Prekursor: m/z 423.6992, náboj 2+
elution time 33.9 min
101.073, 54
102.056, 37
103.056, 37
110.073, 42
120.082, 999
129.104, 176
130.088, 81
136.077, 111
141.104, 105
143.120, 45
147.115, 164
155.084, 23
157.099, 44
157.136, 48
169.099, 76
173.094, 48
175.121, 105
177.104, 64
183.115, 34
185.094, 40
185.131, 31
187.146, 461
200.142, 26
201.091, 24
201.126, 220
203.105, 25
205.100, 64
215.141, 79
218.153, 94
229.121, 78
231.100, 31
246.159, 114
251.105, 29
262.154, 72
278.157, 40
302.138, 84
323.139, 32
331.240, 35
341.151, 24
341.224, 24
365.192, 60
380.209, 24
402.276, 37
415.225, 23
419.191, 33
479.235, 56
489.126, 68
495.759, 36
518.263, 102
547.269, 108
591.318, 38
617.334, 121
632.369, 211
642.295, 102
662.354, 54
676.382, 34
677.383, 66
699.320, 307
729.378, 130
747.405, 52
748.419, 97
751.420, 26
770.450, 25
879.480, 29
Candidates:
1) FGYNSMK, 0.99
Calculated monoisotopic mass: 845.3742 Da
Precursor error: +11.4 ppm
Explained intensity: 39%
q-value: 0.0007
From protein: Small ribosomal subunit protein uS12 (rpsL, A0AB35G0L6)
Location: 26-32
Protein's organism: Leuconostoc gelidum
Observed mass: 845.384 Da
Assigned peaks:
101.073, 54 = ?
102.056, 37 = ?
103.056, 37 = ?
110.073, 42 = ?
120.082, 999 = immonium F
129.104, 176 = y1-H2O
130.088, 81 = y1-NH3
136.077, 111 = immonium Y
141.104, 105 = ?
143.120, 45 = ?
147.115, 164 = y1
155.084, 23 = ?
157.099, 44 = ?
157.136, 48 = ?
169.099, 76 = ?
173.094, 48 = ?
175.121, 105 = ?
177.104, 64 = a2
183.115, 34 = ?
185.094, 40 = ?
185.131, 31 = ?
187.146, 461 = ?
200.142, 26 = ?
201.091, 24 = ?
201.126, 220 = ?
203.105, 25 = ?
205.100, 64 = b2
215.141, 79 = ?
218.153, 94 = ?
229.121, 78 = ?
231.100, 31 = ?
246.159, 114 = ?
251.105, 29 = ?
262.154, 72 = ?
278.157, 40 = y2
302.138, 84 = ?
323.139, 32 = ?
331.240, 35 = ?
341.151, 24 = ?
341.224, 24 = ?
365.192, 60 = y3
380.209, 24 = ?
402.276, 37 = ?
415.225, 23 = ?
419.191, 33 = ?
479.235, 56 = y4
489.126, 68 = ?
495.759, 36 = ?
518.263, 102 = ?
547.269, 108 = ?
591.318, 38 = ?
617.334, 121 = ?
632.369, 211 = ?
642.295, 102 = y5
662.354, 54 = ?
676.382, 34 = ?
677.383, 66 = ?
699.320, 307 = y6
729.378, 130 = ?
747.405, 52 = ?
748.419, 97 = ?
751.420, 26 = ?
770.450, 25 = ?
879.480, 29 = ?

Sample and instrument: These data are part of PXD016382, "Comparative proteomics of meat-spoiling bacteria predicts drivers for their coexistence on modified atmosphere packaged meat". Conditions of this sample: material: bacterial cells; medium: meat simulation medium; time: exponential growth phase. Digested with trypsin. Fragment spectra were generated by HCD and measured on Q Exactive HF-X.